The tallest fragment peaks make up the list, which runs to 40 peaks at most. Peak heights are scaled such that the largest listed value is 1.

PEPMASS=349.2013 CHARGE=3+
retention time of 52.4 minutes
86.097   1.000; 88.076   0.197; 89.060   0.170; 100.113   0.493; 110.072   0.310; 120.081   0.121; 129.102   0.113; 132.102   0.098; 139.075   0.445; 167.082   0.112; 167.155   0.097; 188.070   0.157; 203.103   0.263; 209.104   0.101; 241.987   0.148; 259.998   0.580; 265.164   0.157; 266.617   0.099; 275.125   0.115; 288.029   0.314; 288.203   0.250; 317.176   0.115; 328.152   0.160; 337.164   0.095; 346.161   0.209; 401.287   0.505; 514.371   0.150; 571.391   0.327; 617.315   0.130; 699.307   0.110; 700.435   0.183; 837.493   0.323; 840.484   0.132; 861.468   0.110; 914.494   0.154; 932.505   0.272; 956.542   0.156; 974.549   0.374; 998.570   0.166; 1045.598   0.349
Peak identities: 132.102 y1 +L; 288.203 y2 +R; 401.287 y3 +I; 514.371 y4 +L; 571.391 y5 +G; 700.435 y6 +E; 837.493 y7 +H; 974.549 y8 +H; 209.104 b2 +AH; 346.161 b3 +H; 266.617 b5++ +EG; 914.494 b8 +LIR; 956.542 y8-H2O; 328.152 b3-H2O; 275.125 internal HH; 86.097 imm. L/I; 110.072 imm. H
Best hit: AHHEGLIRL [confident]
Modified residues: none
Elemental formula: C46H76N16O12
Calculated mass: 1044.5829 Da
Bonds covered: 8 of 8
Organism: Homo sapiens
Stretches of unproven order: none

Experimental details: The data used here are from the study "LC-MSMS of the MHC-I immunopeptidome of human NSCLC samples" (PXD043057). Organism of origin: Homo sapiens. The sample: material: lung tumor tissue; clinical group: non-small cell lung carcinoma; extract: MHC class I immunoprecipitation (W6/32), eluted peptides. No digest: the peptides were measured without adding a protease. The data come from orbitrap.